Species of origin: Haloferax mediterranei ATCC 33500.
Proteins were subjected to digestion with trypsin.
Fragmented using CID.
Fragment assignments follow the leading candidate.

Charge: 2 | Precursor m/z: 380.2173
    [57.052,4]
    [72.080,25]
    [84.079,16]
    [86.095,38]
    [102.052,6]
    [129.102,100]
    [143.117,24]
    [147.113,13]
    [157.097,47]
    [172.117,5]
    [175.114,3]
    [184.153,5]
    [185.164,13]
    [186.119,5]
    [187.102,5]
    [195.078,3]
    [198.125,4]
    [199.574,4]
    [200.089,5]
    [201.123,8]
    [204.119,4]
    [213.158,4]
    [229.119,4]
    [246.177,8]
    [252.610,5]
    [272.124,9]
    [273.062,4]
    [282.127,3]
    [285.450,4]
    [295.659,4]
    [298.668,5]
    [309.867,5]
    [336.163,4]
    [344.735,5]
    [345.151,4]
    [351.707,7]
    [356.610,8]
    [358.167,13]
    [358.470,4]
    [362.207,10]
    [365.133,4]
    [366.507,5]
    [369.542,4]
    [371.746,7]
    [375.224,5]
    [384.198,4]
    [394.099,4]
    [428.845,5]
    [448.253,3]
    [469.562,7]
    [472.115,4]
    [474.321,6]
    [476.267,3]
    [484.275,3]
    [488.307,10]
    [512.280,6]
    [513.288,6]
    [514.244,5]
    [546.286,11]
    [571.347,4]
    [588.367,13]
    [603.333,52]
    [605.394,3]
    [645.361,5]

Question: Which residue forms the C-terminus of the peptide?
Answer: That is lysine (K).

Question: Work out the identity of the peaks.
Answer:
m/z 147.113: y1 +K
m/z 375.224: y3 +EV
m/z 488.307: y4 +L
m/z 603.333: y5 +D
m/z 351.707: y6²⁺ +V
m/z 157.097: b2 +GV
m/z 272.124: b3 +D
m/z 514.244: b5 +LE
m/z 129.102: a2
m/z 201.123: internal DL-CO
m/z 229.119: internal DL
m/z 72.080: V immonium
m/z 86.095: L/I immonium

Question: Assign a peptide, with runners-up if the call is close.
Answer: GVDLEVK - almost certain

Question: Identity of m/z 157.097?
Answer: The signal at m/z 157.097 corresponds to b2, namely the first 2 residues (GV), charge 1+.

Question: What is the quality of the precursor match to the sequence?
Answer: The calculated m/z is 380.2160, so the error is +3.5 ppm.